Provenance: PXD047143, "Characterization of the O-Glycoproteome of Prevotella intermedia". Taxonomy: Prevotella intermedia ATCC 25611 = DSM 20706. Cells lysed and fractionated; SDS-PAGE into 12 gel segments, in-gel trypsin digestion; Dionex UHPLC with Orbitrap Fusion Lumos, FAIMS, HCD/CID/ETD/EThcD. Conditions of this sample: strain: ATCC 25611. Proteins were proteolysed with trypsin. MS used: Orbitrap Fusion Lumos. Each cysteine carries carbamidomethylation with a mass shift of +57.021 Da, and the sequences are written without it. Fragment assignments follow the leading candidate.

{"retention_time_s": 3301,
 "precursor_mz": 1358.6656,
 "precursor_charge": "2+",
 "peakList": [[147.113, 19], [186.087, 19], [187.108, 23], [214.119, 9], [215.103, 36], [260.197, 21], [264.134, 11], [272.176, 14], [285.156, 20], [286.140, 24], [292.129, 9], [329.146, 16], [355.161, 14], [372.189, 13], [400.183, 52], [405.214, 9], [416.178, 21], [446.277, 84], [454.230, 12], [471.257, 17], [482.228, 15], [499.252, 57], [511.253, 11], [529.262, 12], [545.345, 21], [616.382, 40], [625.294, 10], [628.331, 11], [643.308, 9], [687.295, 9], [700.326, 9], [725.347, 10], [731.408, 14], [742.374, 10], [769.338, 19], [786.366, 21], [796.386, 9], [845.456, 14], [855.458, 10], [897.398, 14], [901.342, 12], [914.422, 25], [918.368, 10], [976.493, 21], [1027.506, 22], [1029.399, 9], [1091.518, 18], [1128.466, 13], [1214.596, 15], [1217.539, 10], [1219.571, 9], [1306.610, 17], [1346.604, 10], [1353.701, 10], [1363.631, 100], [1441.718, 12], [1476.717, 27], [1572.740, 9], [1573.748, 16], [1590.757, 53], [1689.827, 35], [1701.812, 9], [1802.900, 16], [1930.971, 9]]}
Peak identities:
m/z 147.113: y1 +K
m/z 260.197: y2 +L
m/z 446.277: y3 +W
m/z 545.345: y4 +V
m/z 616.382: y5 +A
m/z 731.408: y6 +D
m/z 845.456: y7 +N
m/z 976.493: y8 +M
m/z 1091.518: y9 +D
m/z 1219.571: y10 +Q
m/z 1306.610: y11 +S
m/z 1363.631: y12 +G
m/z 1476.717: y13 +I
m/z 1590.757: y14 +N
m/z 1689.827: y15 +V
m/z 1802.900: y16 +I
m/z 1930.971: y17 +Q
m/z 215.103: b2 +DV
m/z 286.140: b3 +A
m/z 400.183: b4 +N
m/z 499.252: b5 +V
m/z 643.308: b7 +SG
m/z 786.366: b8 +E[Methyl]
m/z 914.422: b9 +Q
m/z 1027.506: b10 +I
m/z 1353.701: b13 +VNI
m/z 1346.604: y12-NH3
m/z 1572.740: y14-H2O
m/z 482.228: b5-NH3
m/z 625.294: b7-H2O
m/z 769.338: b8-NH3
m/z 897.398: b9-NH3
m/z 187.108: a2
m/z 372.189: a4
m/z 471.257: a5
m/z 186.087: AN internal
m/z 214.119: NV internal
m/z 285.156: VAN internal
m/z 329.146: GE[Methyl]Q internal
m/z 416.178: SGE[Methyl]Q internal
m/z 1573.748: y14-H2O isotope
Suggested sequence: DVANVSGE[Methyl]QIVNIGSQDMNDAVWLK
Confidence: very likely
Modified residues: methylation on E8
Elemental formula: C116H186N32O41S
Calculated monoisotopic mass: 2715.3174 Da
Mass error: -0.3 ppm
Intensity explained: 80%
Bond coverage: 22 of 24
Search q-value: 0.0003
Measured neutral mass: 2715.317 Da